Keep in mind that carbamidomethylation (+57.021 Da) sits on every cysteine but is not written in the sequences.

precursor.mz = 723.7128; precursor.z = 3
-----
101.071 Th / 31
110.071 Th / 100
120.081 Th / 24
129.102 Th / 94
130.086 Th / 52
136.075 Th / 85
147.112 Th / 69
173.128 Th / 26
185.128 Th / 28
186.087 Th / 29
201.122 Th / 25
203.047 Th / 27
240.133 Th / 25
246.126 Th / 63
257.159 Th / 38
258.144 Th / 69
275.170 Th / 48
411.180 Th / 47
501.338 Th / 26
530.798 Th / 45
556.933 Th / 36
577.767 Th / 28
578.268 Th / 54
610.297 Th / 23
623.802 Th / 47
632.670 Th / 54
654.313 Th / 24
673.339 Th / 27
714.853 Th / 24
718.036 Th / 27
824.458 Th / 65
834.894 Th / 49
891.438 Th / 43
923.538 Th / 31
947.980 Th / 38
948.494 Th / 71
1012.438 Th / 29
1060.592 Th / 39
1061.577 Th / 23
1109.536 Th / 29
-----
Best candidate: CLHEDKNLVHVAHDLIQK
P(correct): 99%
Modifications: only the fixed ones
Elemental formula: C94H153N29O28S
Precursor error: +0.2 ppm
Matched intensity: 64%
Backbone bonds with an ion: 9 of 17
From protein: Protein FAM118B (FAM118B, Q9BPY3)
Protein's organism: Homo sapiens
Stretches of unproven order: C1-L2, E4-V9, A12-D14
Peak labels: y1 at 147.11 | y2 at 275.17 | y4 at 501.34 | y7 at 824.46 | y9 at 1060.59 | y9²⁺ at 530.80 | y16³⁺ at 632.67 | b3 at 411.18 | b9 at 1109.54 | b10²⁺ at 623.80 | b11²⁺ at 673.34 | b14²⁺ at 834.89 | b15²⁺ at 891.44 | b16²⁺ at 947.98 | y1-H2O at 129.10 | y1-NH3 at 130.09 | y2-H2O at 257.16 | y2-NH3 at 258.14 | a2 at 246.13 | parent-NH3³⁺ at 718.04 | Imm-Q at 101.07 | Imm-H at 110.07

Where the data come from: Organism: Homo sapiens. Sample conditions: material: ejaculated spermatozoa. Digestion of the proteins employed trypsin. Which fragmentation method? HCD.